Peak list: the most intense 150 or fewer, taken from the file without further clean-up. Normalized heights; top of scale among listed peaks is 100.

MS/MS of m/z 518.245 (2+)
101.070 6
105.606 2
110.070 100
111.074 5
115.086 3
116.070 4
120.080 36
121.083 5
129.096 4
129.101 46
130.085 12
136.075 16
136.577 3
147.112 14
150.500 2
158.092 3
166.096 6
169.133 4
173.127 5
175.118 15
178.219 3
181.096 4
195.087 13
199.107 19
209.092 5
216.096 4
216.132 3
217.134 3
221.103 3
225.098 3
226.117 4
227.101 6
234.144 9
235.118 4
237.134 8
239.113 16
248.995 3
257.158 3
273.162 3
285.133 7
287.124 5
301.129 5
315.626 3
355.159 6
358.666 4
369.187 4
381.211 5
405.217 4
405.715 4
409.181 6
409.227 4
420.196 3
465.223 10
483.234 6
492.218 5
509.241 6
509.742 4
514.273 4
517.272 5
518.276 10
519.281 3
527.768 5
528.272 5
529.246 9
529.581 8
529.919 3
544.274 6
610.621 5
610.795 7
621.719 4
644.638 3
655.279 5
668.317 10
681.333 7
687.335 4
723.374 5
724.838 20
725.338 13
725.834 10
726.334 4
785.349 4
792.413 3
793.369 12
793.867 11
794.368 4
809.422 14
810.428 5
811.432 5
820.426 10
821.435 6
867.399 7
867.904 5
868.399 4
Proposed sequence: [Delta:H(2)C(2)]-EAQHYFSK (favoured)
Observed mass: 1034.475 Da
Fragment ions: 101.07 imm Q | 110.07 imm H | 111.07 imm H M+1 | 120.08 imm F | 121.08 imm F M+1 | 129.10 y_1-H2O | 130.09 y_1-NH3 | 136.08 imm Y | 147.11 y_1 | 199.11 a_2 | 209.09 b_2-H2O | 216.13 y_2-H2O | 227.10 b_2 | 234.14 y_2 | 301.13 internal HY | 355.16 b_3 | 381.21 y_3 | 492.22 b_4 | 509.24 precursor-H2O++ | 509.74 precursor-H2O++ M+1 | 544.27 y_4 | 655.28 b_5 | 681.33 y_5

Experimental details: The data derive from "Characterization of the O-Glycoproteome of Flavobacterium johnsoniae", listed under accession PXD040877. Derived from Flavobacterium johnsoniae UW101. Sample details: strain: UW101; material: soluble fraction; extract: SDS-PAGE gel bands, trypsin digest. Enzymatic digestion was performed using trypsin. Spectra were acquired on Orbitrap Fusion Lumos.